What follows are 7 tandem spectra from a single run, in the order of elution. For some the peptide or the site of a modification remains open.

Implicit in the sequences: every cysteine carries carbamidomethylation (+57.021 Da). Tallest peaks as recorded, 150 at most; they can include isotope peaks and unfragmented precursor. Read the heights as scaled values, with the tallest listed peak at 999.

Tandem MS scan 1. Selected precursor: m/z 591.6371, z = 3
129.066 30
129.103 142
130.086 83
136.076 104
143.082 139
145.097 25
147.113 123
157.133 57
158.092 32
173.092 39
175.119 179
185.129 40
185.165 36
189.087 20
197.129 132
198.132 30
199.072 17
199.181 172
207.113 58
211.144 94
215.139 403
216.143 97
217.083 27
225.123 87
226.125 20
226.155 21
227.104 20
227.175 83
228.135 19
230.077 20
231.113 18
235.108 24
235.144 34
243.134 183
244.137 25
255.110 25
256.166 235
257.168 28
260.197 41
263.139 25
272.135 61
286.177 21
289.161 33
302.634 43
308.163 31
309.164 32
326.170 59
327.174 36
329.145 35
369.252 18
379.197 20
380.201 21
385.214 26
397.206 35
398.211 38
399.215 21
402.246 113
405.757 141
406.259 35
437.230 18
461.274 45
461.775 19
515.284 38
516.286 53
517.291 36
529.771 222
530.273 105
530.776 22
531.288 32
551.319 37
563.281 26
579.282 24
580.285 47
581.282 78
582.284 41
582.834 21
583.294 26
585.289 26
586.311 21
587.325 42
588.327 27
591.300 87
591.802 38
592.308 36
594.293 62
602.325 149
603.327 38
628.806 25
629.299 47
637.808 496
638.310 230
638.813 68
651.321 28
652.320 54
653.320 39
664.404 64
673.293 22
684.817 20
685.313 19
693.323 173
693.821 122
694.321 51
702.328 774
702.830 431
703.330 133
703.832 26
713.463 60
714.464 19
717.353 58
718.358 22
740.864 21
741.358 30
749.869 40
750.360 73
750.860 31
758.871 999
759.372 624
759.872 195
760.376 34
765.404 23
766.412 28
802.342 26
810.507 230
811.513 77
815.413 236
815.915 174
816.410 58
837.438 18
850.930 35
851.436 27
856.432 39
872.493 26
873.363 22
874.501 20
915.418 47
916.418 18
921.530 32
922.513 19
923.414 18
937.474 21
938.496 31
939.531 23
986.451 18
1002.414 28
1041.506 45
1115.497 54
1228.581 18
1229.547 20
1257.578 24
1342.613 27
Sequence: AAILESEGQRDAEINR with an M+1 precursor (confidence 99%)
Monoisotopic mass: 1770.8860 Da
Peak identities: 143.08 (b2+); 157.13 (int AI-CO); 158.09 (y1-NH3+); 175.12 (y1+); 185.13 (int AI); 189.09 (int ES-CO); 199.07 (int ES-H2O); 199.18 (int IL-CO); 215.14 (int LE-CO); 216.14 (int LE-CO iso1); 217.08 (int ES); 225.12 (int LE-H2O); 226.13 (int LE-H2O iso1); 227.18 (int IL); 228.14 (int IN); 243.13 (int LE); 244.14 (int LE iso1); 256.17 (b3+); 257.17 (b3+ iso1); 272.14 (y2-NH3+); 289.16 (y2+); 369.25 (b4+); 402.25 (y3+); 437.23 (y7++); 529.77 (y9++); 530.27 (y9++ iso1); 530.78 (y9++ iso2); 531.29 (y4+); 591.30 (p+++); 594.29 (y10++); 602.33 (y5+); 603.33 (y5+ iso1); 628.81 (y11-H2O++); 629.30 (y11-NH3++); 637.81 (y11++); 638.31 (y11++ iso1); 638.81 (y11++ iso2); 693.32 (y12-H2O++); 693.82 (y12-H2O++ iso1); 694.32 (y12-H2O++ iso2); 702.33 (y12++); 702.83 (y12++ iso1); 703.33 (y12++ iso2); 703.83 (y12++ iso3); 717.35 (y6+); 718.36 (y6+ iso1); 749.87 (y13-H2O++); 750.36 (y13-NH3++); 750.86 (y13-NH3++ iso1); 758.87 (y13++); 759.37 (y13++ iso1); 759.87 (y13++ iso2); 760.38 (y13++ iso3); 815.41 (y14++); 815.92 (y14++ iso1); 816.41 (y14++ iso2); 850.93 (y15++); 851.44 (y15++ iso1); 856.43 (y7-NH3+); 1041.51 (y9-NH3+); 1257.58 (y11-NH3+)

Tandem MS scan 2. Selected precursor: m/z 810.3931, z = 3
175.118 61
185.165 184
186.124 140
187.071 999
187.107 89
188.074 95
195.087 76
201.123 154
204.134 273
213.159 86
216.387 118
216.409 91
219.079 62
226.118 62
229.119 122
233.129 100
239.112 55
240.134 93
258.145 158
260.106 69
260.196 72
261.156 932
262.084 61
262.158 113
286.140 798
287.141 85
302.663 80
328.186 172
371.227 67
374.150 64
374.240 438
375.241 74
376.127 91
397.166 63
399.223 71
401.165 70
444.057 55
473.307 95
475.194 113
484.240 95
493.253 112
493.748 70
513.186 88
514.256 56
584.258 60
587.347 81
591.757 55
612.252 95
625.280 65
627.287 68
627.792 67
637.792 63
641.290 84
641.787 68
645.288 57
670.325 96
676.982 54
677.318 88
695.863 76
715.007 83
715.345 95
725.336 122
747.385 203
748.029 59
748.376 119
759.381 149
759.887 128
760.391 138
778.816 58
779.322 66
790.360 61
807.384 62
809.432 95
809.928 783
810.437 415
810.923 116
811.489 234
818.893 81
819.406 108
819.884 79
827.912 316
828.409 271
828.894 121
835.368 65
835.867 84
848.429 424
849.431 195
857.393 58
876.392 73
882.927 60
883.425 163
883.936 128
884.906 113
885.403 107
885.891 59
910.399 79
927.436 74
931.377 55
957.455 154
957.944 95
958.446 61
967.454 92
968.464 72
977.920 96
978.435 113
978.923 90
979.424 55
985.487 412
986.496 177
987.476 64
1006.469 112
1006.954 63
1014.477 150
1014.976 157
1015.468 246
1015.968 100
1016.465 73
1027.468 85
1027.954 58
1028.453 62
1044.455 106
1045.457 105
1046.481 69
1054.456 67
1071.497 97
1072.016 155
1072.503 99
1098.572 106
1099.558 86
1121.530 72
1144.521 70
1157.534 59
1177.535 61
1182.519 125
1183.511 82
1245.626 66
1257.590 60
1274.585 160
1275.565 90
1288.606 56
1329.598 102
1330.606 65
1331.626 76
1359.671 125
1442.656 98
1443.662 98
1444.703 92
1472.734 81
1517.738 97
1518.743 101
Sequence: GEVLDMQHGSQFLHTCNVIGGK with an M+2 precursor (confidence 99%)
Monoisotopic mass: 2426.1471 Da
Peak identities: 185.17 (int VL-CO); 186.12 (y2-H2O+); 187.07 (b2+); 187.11 (y2-NH3+); 188.07 (b2+ iso1); 195.09 (int HG); 201.12 (int EV-CO); 204.13 (y2+); 213.16 (int VL); 229.12 (int EV); 239.11 (int HT); 258.15 (a3+); 260.11 (int MQ); 261.16 (y3+); 262.08 (int TC); 262.16 (y3+ iso1); 286.14 (b3+); 287.14 (b3+ iso1); 328.19 (int VLD); 371.23 (a4+); 374.15 (int CNV); 374.24 (y4+); 375.24 (y4+ iso1); 376.13 (int TCN); 397.17 (int MQH); 399.22 (b4+); 473.31 (y5+); 475.19 (int TCNV); 484.24 (y9-H2O++); 493.25 (y9++); 513.19 (int HTCN); 514.26 (b5+); 587.35 (y6+); 591.76 (b11++); 627.29 (b6-H2O+); 645.29 (b6+); 747.39 (y7+); 759.38 (y14++); 759.89 (y14++ iso1); 760.39 (y14++ iso2); 790.36 (b14++); 818.89 (y15-H2O++); 819.41 (y15-NH3++); 827.91 (y15++); 828.41 (y15++ iso1); 848.43 (y8+); 849.43 (y8+ iso1); 882.93 (y16-H2O++); 883.43 (y16-NH3++); 910.40 (b8+); 957.46 (y17++); 977.92 (b17++); 985.49 (y9+); 986.50 (y9+ iso1); 1006.47 (y18-NH3++); 1027.47 (b18++); 1054.46 (b10+); 1071.50 (y19++); 1098.57 (y10+); 1182.52 (b11+); 1245.63 (y11+); 1329.60 (b12+); 1330.61 (b12+ iso1); 1442.66 (b13+); 1443.66 (b13+ iso1); 1517.74 (y14+); 1518.74 (y14+ iso1)

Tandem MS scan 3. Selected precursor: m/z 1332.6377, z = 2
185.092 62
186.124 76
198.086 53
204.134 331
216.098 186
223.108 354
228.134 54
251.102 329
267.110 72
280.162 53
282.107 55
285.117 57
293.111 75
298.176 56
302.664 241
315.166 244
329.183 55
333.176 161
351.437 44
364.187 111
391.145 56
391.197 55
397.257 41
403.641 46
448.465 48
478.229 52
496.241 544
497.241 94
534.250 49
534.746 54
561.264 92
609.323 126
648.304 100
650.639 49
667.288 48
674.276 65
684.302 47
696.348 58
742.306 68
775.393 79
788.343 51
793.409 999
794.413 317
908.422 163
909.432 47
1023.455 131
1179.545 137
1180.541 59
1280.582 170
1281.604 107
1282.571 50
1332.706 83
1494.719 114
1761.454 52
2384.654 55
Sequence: SYLNTSSTDSITLTGVDDPSIYEGK with an M+1 precursor (confidence 99%)
Monoisotopic mass: 2662.2498 Da
Peak identities: 185.09 (int PS); 186.12 (y2-H2O+); 198.09 (int NT-H2O); 204.13 (y2+); 216.10 (int NT); 223.11 (a2+); 228.13 (int LN); 251.10 (b2+); 293.11 (int YE); 298.18 (int PSI); 315.17 (y3-H2O+); 329.18 (int LNT); 333.18 (y3+); 364.19 (b3+); 391.15 (int SSTD); 391.20 (int YLN); 478.23 (b4+); 496.24 (y4+); 497.24 (y4+ iso1); 561.26 (b5-H2O+); 609.32 (y5+); 648.30 (b6-H2O+); 696.35 (y6+); 775.39 (y7-H2O+); 793.41 (y7+); 794.41 (y7+ iso1); 908.42 (y8+); 909.43 (y8+ iso1); 1023.46 (y9+); 1179.55 (y11+); 1180.54 (y11+ iso1); 1280.58 (y12+); 1494.72 (y14+)

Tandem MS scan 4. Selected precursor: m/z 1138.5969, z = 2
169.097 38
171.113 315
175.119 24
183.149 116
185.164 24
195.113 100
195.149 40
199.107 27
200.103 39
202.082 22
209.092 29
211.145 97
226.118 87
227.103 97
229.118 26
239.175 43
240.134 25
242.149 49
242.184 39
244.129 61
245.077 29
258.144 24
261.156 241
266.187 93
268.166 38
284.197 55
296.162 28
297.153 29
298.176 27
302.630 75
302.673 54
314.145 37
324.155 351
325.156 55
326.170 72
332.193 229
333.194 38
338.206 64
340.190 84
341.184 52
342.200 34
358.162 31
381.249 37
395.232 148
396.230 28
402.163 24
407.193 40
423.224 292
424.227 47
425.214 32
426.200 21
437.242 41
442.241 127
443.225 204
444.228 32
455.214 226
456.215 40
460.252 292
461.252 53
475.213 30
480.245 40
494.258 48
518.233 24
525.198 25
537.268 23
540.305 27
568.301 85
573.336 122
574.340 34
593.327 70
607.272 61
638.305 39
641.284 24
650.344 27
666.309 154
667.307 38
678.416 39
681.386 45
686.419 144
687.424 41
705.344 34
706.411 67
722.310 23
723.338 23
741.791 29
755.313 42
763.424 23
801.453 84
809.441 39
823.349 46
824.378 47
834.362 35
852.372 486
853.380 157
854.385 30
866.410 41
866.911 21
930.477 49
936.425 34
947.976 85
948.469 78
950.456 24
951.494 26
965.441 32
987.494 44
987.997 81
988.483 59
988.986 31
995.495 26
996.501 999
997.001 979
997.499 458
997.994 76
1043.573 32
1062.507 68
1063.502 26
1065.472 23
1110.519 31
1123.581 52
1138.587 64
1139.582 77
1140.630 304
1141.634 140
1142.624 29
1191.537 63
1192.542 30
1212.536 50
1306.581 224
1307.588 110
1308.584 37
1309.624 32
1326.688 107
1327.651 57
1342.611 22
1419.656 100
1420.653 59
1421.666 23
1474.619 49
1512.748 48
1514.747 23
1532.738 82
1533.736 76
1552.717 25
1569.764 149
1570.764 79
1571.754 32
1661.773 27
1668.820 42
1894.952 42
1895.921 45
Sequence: AVLPPEVGGEGEPLEDLIQANK with an M+1 precursor (confidence 99%)
Monoisotopic mass: 2274.1743 Da
Peak identities: 171.11 (b2+); 183.15 (int LP-CO); 195.11 (int PP); 199.11 (int PE-CO); 200.10 (int QA); 209.09 (int PE-H2O); 211.15 (int LP); 227.10 (int PE); 229.12 (int EV); 242.15 (int IQ); 244.13 (y2-NH3+); 245.08 (int ED); 261.16 (y2+); 266.19 (b3-H2O+); 284.20 (b3+); 314.15 (int QAN); 324.16 (int PPE); 325.16 (int PPE iso1); 326.17 (int PEV); 332.19 (y3+); 333.19 (y3+ iso1); 342.20 (int DLI); 358.16 (int LED); 381.25 (b4+); 423.22 (int PPEV); 424.23 (int PPEV iso1); 437.24 (int LPPE); 442.24 (y4-H2O+); 443.23 (y4-NH3+); 444.23 (y4-NH3+ iso1); 455.21 (int PLED); 456.22 (int PLED iso1); 460.25 (y4+); 461.25 (y4+ iso1); 480.25 (int PPEVG); 537.27 (int PPEVGG); 568.30 (int PLEDL); 573.34 (y5+); 574.34 (y5+ iso1); 678.42 (a7+); 681.39 (int PLEDLI); 686.42 (y6+); 687.42 (y6+ iso1); 706.41 (b7+); 763.42 (b8+); 801.45 (y7+); 930.48 (y8+); 947.98 (y18++); 987.49 (y19-H2O++); 988.00 (y19-NH3++); 996.50 (y19++); 997.00 (y19++ iso1); 997.50 (y19++ iso2); 997.99 (y19++ iso3); 1043.57 (y9+); 1140.63 (y10+); 1141.63 (y10+ iso1); 1326.69 (y12+); 1512.75 (y14+); 1569.76 (y15+); 1570.76 (y15+ iso1); 1571.75 (y15+ iso2); 1894.95 (y18+)

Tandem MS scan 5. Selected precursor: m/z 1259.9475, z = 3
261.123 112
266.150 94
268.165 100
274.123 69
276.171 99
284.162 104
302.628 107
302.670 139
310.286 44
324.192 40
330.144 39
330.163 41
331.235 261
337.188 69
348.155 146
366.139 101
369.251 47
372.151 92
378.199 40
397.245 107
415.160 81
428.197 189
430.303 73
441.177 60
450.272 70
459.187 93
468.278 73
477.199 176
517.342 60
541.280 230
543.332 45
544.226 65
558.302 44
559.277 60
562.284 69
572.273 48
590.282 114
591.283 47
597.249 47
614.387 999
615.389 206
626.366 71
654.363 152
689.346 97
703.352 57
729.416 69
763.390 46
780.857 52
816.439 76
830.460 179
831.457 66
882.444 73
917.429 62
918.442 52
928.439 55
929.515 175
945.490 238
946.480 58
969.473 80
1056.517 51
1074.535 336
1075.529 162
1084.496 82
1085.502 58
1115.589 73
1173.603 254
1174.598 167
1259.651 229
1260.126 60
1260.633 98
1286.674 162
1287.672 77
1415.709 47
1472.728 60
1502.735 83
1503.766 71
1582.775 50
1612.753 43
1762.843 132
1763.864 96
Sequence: KFPGICIIGEEDLGNNEQPYSELVEDTDPSVLAK with an M+1 precursor (confidence 80%); KFPGICIIGEEDLGNN(+0.98)EQPYSELVEDTDPSVLAK (confidence 5%); KFPGICIIGEEDLGN(+0.98)NEQPYSELVEDTDPSVLAK (confidence 5%)
Peak identities (best match): 261.12 (int PY); 266.15 (int PSV-H2O); 268.17 (int PGI); 274.12 (int IC); 276.17 (b2+); 284.16 (int PSV); 330.14 (int PYS-H2O); 331.24 (y3+); 348.16 (int PYS); 372.15 (int NEQ); 397.25 (int PSVL); 415.16 (int GNNE); 428.20 (int PGIC); 430.30 (y4+); 468.28 (int PSVLA); 477.20 (int PYSE); 517.34 (y5+); 541.28 (int PGICI); 543.33 (b5+); 558.30 (b10++); 590.28 (int PYSEL); 591.28 (int PYSEL iso1); 614.39 (y6+); 615.39 (y6+ iso1); 654.36 (int PGICII); 689.35 (int PYSELV); 703.35 (b6+); 729.42 (y7+); 816.44 (b7+); 830.46 (y8+); 831.46 (y8+ iso1); 929.52 (b8+); 945.49 (y9+); 1056.52 (b19++); 1074.54 (y10+); 1075.53 (y10+ iso1); 1115.59 (b10+); 1173.60 (y11+); 1174.60 (y11+ iso1); 1286.67 (y12+); 1287.67 (y12+ iso1); 1415.71 (y13+); 1472.73 (b13+); 1502.74 (y14+); 1762.84 (y16+)

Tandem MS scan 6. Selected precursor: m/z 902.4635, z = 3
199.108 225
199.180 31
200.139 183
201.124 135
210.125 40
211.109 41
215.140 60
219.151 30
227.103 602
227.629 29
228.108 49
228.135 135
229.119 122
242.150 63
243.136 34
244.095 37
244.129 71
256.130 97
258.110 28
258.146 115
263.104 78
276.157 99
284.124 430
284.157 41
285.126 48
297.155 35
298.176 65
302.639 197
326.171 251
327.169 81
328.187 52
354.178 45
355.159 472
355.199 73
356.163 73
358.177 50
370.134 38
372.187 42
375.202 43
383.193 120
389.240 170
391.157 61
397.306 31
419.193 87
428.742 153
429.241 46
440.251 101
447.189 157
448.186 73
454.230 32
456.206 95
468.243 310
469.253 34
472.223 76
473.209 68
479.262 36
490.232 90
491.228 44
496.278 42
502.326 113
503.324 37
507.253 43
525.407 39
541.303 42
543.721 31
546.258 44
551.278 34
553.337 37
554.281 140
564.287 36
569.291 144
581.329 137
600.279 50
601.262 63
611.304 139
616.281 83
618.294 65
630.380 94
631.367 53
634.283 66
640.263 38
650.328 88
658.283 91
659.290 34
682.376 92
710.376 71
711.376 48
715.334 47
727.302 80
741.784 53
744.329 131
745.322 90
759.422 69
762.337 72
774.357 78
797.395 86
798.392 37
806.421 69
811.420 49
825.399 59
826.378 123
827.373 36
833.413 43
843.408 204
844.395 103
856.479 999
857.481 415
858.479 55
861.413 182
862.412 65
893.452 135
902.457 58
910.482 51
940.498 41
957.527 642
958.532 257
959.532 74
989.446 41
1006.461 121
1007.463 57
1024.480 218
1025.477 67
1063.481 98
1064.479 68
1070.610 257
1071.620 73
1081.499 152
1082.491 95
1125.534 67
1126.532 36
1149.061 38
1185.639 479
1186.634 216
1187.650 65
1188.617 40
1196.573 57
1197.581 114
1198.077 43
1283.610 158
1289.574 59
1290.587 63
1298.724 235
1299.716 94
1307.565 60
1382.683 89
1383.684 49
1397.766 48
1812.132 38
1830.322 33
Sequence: QVFDQGSVYGPEVLDITPEQIIEK with an M+1 precursor (confidence 99%)
Monoisotopic mass: 2703.3643 Da
Peak identities: 199.11 (int TP); 200.14 (a2+); 201.12 (int EV-CO); 210.13 (b2-H2O+); 211.11 (b2-NH3+); 215.14 (int IT); 227.10 (int PE); 228.11 (int PE iso1); 228.14 (b2+); 229.12 (int EV); 242.15 (int QI); 243.14 (int IE); 244.10 (int DQ); 244.13 (int GSV); 258.11 (int EQ); 258.15 (y2-H2O+); 263.10 (int FD); 276.16 (y2+); 284.12 (int GPE); 285.13 (int GPE iso1); 326.17 (int PEV); 328.19 (int VLD); 355.16 (int PEQ); 356.16 (int PEQ iso1); 358.18 (b3-NH3+); 372.19 (int QGSV); 375.20 (b3+); 383.19 (int GPEV); 389.24 (y3+); 428.74 (y7++); 429.24 (y7++ iso1); 447.19 (int YGPE); 448.19 (int FDQG); 456.21 (int TPEQ); 468.24 (int PEQI); 472.22 (b4-H2O+); 473.21 (b4-NH3+); 479.26 (y8++); 490.23 (b4+); 502.33 (y4+); 503.32 (y4+ iso1); 554.28 (int PEVLD); 581.33 (int PEQII); 600.28 (b5-H2O+); 601.26 (b5-NH3+); 618.29 (b5+); 630.38 (y5+); 658.28 (b6-NH3+); 659.29 (b6-NH3+ iso1); 710.38 (int PEQIIE); 711.38 (int PEQIIE iso1); 744.33 (b7-H2O+); 745.32 (b7-NH3+); 759.42 (y6+); 762.34 (b7+); 833.41 (a8+); 843.41 (b8-H2O+); 844.40 (b8-NH3+); 856.48 (y7+); 857.48 (y7+ iso1); 858.48 (y7+ iso2); 861.41 (b8+); 862.41 (b8+ iso1); 940.50 (y8-NH3+); 957.53 (y8+); 958.53 (y8+ iso1); 959.53 (y8+ iso2); 1006.46 (b9-H2O+); 1007.46 (b9-H2O+ iso1); 1024.48 (b9+); 1025.48 (b9+ iso1); 1063.48 (b10-H2O+); 1064.48 (b10-H2O+ iso1); 1070.61 (y9+); 1071.62 (y9+ iso1); 1081.50 (b10+); 1185.64 (y10+); 1186.63 (y10+ iso1); 1289.57 (b12-H2O+); 1290.59 (b12-NH3+); 1298.72 (y11+); 1397.77 (y12+)

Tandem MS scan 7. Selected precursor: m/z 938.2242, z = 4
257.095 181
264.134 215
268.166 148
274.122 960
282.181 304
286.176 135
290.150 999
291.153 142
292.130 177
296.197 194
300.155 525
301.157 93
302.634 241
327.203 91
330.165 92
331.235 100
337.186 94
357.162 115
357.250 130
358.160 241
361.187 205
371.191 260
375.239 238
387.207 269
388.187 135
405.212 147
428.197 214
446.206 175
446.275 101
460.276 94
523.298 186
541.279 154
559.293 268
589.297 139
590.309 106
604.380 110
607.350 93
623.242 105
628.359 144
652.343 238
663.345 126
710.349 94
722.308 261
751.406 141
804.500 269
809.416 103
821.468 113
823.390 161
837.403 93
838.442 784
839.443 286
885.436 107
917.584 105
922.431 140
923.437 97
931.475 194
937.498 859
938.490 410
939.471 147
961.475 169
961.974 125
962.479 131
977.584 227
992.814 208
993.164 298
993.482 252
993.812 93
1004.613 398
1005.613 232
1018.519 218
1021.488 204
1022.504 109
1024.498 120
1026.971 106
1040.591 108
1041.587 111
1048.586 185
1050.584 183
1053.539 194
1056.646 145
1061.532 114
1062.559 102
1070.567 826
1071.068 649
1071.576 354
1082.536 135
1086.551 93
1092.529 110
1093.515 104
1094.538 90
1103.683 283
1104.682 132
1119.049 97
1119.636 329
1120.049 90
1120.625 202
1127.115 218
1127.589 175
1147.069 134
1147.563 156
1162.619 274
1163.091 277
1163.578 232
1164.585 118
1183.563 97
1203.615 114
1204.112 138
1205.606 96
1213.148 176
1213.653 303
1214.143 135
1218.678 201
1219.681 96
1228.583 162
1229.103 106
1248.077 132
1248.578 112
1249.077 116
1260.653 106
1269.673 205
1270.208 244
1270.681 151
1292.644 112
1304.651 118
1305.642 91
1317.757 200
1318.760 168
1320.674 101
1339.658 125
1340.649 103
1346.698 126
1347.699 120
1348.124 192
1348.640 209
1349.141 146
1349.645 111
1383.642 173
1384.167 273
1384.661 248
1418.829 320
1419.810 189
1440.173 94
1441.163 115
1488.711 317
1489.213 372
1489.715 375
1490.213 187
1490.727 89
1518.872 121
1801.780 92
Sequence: FAAIADLAPLASLENLSHLEMSDCELVSVEGYRK with an M+1 precursor (confidence 90%)
Monoisotopic mass: 3747.8488 Da
Peak identities: 290.15 (b3+); 291.15 (b3+ iso1); 523.30 (y4+); 589.30 (b6+); 590.31 (y10++); 652.34 (y5+); 751.41 (y6+); 838.44 (y7+); 839.44 (y7+ iso1); 992.81 (y26+++); 1050.58 (y9+); 1092.53 (y29+++); 1162.62 (y10-NH3+); 1183.56 (y20++); 1205.61 (b23++); 1248.08 (y21++); 1248.58 (y21++ iso1); 1249.08 (y21++ iso2); 1339.66 (y11+); 1348.12 (y23++); 1383.64 (y24++); 1440.17 (y25++); 1488.71 (y26++); 1489.21 (y26++ iso1); 1489.72 (y26++ iso2); 1490.21 (y26++ iso3); 1801.78 (y15+)

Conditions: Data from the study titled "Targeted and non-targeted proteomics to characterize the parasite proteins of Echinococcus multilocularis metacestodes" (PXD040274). The sample is from Echinococcus multilocularis. Sample conditions: material: metacestode vesicle tissue; method: nanoLC C18, Q Exactive, data-dependent label-free. Protease used: trypsin. Peptides were fragmented with HCD.